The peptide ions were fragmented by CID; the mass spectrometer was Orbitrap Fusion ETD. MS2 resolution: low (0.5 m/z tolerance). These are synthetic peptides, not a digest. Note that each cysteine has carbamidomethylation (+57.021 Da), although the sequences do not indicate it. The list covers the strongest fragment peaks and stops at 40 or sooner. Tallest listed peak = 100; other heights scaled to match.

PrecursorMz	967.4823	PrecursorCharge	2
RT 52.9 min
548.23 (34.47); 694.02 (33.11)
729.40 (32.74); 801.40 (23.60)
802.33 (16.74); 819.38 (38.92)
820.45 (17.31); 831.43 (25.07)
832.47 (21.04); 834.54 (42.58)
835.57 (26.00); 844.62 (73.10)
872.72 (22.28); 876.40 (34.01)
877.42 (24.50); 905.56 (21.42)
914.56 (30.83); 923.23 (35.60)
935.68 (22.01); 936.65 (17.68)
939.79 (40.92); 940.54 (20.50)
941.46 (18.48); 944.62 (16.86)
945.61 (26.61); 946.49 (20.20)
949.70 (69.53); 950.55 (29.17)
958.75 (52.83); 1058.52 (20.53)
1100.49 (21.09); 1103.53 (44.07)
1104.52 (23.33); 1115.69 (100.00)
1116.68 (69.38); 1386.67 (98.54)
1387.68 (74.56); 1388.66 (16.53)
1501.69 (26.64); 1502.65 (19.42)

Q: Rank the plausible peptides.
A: VFWDPSVNLFGHVGSTTA [90%]

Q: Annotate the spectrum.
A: 1386.67 = y14, 1387.68 = y14 13C, 844.62 = y16^2, 958.75 = precursor-H2O^2, 1103.53 = y11, 923.23 = b17^2, 548.23 = b4, 876.40 = y9, 694.02 = y14^2, 729.40 = y8, 1501.69 = y15, 945.61 = b8, 831.43 = b7, 877.42 = y9 13C, 1104.52 = y11 13C, 1058.52 = b9, 946.49 = b8 13C, 1502.65 = y15 13C

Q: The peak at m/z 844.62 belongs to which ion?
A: That's y16^2 at m/z 844.62, in other words the last 16 residues (WDPSVNLFGHVGSTTA), charge 2+.

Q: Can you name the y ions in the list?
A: y8, y9, y11, y14, y15 and y16.